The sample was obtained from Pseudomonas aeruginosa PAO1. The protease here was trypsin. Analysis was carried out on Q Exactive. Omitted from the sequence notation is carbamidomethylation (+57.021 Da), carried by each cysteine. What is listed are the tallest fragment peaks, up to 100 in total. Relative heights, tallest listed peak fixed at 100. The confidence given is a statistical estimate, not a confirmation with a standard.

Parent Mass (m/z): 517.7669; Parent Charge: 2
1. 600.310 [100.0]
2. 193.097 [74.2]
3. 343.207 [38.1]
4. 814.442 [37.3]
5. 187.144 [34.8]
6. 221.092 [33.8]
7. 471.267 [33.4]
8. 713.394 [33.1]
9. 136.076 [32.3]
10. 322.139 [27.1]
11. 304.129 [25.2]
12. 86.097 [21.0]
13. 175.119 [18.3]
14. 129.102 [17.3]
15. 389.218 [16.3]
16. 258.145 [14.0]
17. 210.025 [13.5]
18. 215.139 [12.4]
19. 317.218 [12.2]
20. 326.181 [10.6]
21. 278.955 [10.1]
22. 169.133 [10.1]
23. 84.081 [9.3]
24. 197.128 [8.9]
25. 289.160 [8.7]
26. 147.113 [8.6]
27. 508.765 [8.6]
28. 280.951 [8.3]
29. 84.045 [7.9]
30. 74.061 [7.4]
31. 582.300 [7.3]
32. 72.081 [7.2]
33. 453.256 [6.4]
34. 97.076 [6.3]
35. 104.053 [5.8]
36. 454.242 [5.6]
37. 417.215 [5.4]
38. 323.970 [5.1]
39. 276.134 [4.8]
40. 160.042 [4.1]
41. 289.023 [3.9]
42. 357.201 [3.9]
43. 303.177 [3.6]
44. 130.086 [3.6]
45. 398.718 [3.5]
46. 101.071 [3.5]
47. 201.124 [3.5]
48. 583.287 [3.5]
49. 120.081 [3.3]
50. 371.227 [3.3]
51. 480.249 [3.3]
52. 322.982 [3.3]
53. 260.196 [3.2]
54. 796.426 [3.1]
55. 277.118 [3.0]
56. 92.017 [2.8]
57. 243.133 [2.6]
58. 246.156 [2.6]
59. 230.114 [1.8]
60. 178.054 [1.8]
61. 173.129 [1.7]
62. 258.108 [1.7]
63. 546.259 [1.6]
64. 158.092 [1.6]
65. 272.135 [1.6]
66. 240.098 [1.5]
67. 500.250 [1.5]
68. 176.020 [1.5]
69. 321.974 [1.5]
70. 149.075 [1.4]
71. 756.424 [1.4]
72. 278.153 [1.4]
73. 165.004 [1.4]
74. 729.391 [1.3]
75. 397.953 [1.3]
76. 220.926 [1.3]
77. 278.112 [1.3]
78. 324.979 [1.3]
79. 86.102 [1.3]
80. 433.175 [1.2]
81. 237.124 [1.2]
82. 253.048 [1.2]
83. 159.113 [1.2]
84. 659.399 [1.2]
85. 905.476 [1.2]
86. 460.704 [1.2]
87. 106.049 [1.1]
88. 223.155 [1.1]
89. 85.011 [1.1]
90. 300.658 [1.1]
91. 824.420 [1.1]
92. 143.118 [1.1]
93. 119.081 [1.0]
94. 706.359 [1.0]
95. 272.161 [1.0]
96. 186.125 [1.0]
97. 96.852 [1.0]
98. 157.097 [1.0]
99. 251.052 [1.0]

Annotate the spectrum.
y5 at 600.310, a2 at 193.097, y3 at 343.207, y7 at 814.442, int TI-CO at 187.144, b2 at 221.092, y4 at 471.267, y6 at 713.394, imm Y at 136.076, b3 at 322.139, b3-H2O at 304.129, imm L/I at 86.097, y1 at 175.119, int TI at 215.139, y3-NH3 at 326.181, int TI-H2O at 197.128, precursor-H2O++ at 508.765, imm E-H2O at 84.045, imm T at 74.061, y5-H2O at 582.300, y4-H2O at 453.256, y4-NH3 at 454.242, b4-H2O at 417.215, y6++ at 357.201, y7-H2O++ at 398.718, imm Q at 101.071, y5-NH3 at 583.287, y8-H2O++ at 480.249, y7-H2O at 796.426, int IE at 243.133, y2 at 246.156, int EQ-CO at 230.114, int EQ at 258.108, b5-H2O at 546.259, y1-NH3 at 158.092, int EQ-H2O at 240.098, y5++ at 300.658

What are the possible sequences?
GYTIEQPAR
Match probability: 0.99